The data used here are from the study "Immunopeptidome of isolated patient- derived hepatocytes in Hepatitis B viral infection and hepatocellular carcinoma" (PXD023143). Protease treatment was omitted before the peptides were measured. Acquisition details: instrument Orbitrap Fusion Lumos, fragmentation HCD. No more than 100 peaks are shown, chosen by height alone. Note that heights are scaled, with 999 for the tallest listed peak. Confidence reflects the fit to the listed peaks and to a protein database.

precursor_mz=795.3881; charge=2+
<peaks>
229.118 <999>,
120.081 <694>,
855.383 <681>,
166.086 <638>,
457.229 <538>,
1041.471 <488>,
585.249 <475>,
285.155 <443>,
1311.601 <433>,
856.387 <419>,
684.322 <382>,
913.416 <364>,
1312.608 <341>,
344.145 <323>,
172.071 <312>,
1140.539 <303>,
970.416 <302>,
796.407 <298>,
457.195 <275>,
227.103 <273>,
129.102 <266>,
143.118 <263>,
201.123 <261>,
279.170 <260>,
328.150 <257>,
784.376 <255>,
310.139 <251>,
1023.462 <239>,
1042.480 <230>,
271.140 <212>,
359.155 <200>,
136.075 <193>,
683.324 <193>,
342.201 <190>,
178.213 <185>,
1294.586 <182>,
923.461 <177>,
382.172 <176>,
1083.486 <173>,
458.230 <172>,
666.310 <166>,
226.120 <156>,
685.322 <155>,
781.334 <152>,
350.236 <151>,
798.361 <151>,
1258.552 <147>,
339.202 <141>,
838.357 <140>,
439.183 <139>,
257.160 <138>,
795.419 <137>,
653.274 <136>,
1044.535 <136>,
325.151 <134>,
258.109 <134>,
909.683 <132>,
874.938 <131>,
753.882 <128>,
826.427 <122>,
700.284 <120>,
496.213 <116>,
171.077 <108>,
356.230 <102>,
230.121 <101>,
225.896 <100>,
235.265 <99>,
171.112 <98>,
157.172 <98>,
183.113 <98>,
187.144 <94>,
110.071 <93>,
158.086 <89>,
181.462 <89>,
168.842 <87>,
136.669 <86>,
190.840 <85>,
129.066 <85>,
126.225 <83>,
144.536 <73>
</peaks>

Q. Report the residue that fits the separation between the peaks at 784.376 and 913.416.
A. Here the gap is 129.040, a match for glutamate (E) with its residue mass of 129.043.

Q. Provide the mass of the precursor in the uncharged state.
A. Mass (neutral) 1588.762 Da, computed as (m/z − 1.00728) × 2.

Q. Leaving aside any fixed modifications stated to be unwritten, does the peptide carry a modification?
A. None to report.

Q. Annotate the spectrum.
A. 166.086 is y1 +F; 279.170 is y2 +L; 229.118 is b2 +ID; 342.201 is b3 +L; 457.229 is b4 +D; 683.324 is b6 +PE; 784.376 is b7 +T; 913.416 is b8 +E; 1041.471 is b9 +Q; 1140.539 is b10 +V; 1311.601 is b12 +NG; 1023.462 is b9-18; 1294.586 is b12-17; 201.123 is a2; 271.140 is VNG internal; 285.155 is NGL internal; 310.139 is PET-18 internal; 328.150 is PET internal; 344.145 is DLD internal; 359.155 is TEQ internal; 457.195 is PETE internal; 585.249 is PETEQ internal; 684.322 is PETEQV internal; 120.081 is imm(F); 230.121 is b2 iso1; 458.230 is b4 iso1; 685.322 is PETEQV internal iso1; 1042.480 is b9 iso1; 1312.608 is b12 iso1

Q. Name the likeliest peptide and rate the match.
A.
- IDLDPETEQVNGLF (99%)

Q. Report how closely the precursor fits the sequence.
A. Theory gives m/z 795.3883; the error is then -0.3 ppm.

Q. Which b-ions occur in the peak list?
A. b2, b3, b4, b6, b7, b8, b9, b10 and b12.

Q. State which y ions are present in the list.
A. y1 and y2.

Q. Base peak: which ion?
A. The ion b2 gives the peak at m/z 229.118; it corresponds to the first 2 residues (ID), charge 1+.